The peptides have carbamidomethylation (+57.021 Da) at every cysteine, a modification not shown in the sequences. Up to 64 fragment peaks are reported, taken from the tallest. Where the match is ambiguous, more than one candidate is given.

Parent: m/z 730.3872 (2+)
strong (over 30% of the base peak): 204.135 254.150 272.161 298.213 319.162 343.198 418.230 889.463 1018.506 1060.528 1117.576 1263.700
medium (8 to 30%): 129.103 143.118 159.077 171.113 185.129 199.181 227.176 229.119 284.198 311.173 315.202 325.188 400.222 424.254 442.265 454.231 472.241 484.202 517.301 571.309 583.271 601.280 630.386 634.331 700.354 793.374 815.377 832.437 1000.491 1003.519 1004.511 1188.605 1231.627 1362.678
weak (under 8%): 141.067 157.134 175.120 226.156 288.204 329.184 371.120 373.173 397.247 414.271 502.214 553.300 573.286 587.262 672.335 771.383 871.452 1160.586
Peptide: GTIAVEGSDLVVN[Deamidated]GK
Confidence: 99%
Alternative assignments: none
Chemical formula: C62H106N16O24; Precursor mass error: +2.2 ppm; Share of listed intensity explained: 68%; Backbone bonds with an ion: 11 of 14; Protein's organism: Sordaria macrospora; Order not shown by the fragments: G1-T2, S8-D9, G14-K15
Matched peaks: 129.103 y1-H2O, 141.067 b2-H2O, 143.118 int(AV-CO), 157.134 int(IA-CO), 159.077 b2, 171.113 int(AV), 185.129 int(IA), 204.135 y2, 229.119 int(VE), 254.150 b3-H2O, 272.161 b3, 284.198 int(IAV), 315.202 a4, 319.162 y3, 325.188 b4-H2O, 343.198 b4, 373.173 int(VEGS), 400.222 y4-H2O, 414.271 a5, 418.230 y4, 424.254 b5-H2O, 442.265 b5, 517.301 y5, 553.300 b6-H2O, 571.309 b6, 630.386 y6, 832.437 y8, 871.452 y9-H2O, 889.463 y9, 1000.491 y10-H2O, 1018.506 y10, 1117.576 y11, 1188.605 y12

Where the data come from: In terms of species, the sample is from Sordaria macrospora. Recorded for this sample: material: mycelium; medium: Sordaria Westergaard's medium with 50 nM biotin and 40 mg/L arginine; time: 4 days growth; treatment: biotin boost 10 µM, 30 min; extract: biotin affinity purification (Strep-Tactin). Digest: trypsin. Spectra from Q Exactive HF. The software merged each recognised isotope cluster into one peak at charge 1.